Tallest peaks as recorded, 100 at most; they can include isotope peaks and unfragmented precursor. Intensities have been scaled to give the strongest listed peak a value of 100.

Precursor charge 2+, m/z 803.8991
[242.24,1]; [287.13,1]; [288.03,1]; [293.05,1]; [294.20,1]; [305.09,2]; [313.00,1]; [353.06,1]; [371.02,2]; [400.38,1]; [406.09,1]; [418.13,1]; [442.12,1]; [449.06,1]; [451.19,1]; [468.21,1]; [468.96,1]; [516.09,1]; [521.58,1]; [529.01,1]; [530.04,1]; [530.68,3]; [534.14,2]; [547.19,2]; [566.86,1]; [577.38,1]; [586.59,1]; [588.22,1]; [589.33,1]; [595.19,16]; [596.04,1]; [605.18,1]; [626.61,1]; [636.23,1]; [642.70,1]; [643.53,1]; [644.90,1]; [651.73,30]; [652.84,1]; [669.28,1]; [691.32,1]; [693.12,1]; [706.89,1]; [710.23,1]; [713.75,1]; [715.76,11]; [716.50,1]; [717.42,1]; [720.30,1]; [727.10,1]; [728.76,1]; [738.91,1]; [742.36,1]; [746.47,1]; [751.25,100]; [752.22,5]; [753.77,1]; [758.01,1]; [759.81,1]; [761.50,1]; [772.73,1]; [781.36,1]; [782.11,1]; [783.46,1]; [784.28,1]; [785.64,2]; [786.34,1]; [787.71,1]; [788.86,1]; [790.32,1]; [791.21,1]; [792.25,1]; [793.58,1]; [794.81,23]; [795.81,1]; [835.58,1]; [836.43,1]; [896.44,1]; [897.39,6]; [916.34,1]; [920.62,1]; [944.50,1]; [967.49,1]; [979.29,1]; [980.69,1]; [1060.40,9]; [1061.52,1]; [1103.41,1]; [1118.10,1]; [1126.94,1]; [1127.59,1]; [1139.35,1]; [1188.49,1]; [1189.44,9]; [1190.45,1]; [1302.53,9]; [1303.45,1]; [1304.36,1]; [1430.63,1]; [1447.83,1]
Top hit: [+304.2071]-YSNDLYELQAS
Certainty: very high, 99%
Monoisotopic mass: 1605.7847 Da; Mass error: -0.7 ppm; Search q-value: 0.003; Taxon: Homo sapiens; Measured neutral mass: 1605.784 Da; Peptide ends: one end was not made by the enzyme; Residues whose order the peaks leave open: Y1-L5, Q9-S11
Fragment matches:
530.68	b6^2+
794.81	precursor-H2O^2+
897.39	b5
1060.40	b6
1061.52	b6 13C
1189.44	b7
1190.45	b7 13C
1302.53	b8
1303.45	b8 13C

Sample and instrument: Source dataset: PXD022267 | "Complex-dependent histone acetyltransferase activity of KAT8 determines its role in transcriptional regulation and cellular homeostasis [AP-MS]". Sample source (organism): Homo sapiens. Conditions of this sample: strain: THP-1; material: cells, anti-FLAG immunoprecipitate; treatment: anti-FLAG pull-down; mixed bait: parental, FLAG-KANSL2, FLAG-KANSL3, FLAG-KAT8. Proteins were subjected to digestion with trypsin. The instrument was Orbitrap Fusion Lumos, and the fragmentation method was CID. Expect fragment mass errors of up to 0.5 m/z.